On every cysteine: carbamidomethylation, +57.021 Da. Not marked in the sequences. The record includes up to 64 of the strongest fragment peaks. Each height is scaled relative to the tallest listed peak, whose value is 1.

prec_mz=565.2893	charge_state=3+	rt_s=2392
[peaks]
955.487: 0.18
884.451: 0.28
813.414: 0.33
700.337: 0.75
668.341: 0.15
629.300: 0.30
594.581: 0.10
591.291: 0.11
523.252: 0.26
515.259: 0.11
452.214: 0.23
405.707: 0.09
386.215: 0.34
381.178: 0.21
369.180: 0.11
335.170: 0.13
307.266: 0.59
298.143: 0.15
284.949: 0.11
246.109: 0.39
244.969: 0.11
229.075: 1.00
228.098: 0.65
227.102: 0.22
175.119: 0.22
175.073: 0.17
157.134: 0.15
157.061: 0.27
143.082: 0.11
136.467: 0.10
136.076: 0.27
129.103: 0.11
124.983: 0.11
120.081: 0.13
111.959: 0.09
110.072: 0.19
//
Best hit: SSALPGPEAAIANEPNR [firm]
Formula: C71H116N22O26; Monoisotopic mass: 1692.8431 Da; Matched intensity: 61%; Bond coverage: 12 of 16; Protein match: Putative cuticular protein (A0A6B0V111); Species: Ixodes ricinus; Measured neutral mass: 1692.846 Da; Specificity: one end was not made by the enzyme; Residues whose order the peaks leave open: P5-G6, P7-E8, P15-N16
Fragment ions: 143.08 (internal AA), 157.06 (b2-H2O), 175.07 (b2), 175.12 (y1), 227.10 (internal PE), 228.10 (b3-H2O), 246.11 (b3), 369.18 (internal PEAA), 381.18 (internal PGPE), 386.22 (y3), 452.21 (internal PGPEA), 515.26 (y4), 523.25 (internal PGPEAA), 591.29 (y11^2), 629.30 (y5), 668.34 (y13^2), 700.34 (y6), 813.41 (y7), 884.45 (y8), 955.49 (y9)

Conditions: Source organism: Ixodes ricinus. Experimental condition: material: whole tick protein extract (pooled ticks). Peptides were produced with trypsin as the protease. MS/MS on Q Exactive HF, fragmentation by HCD.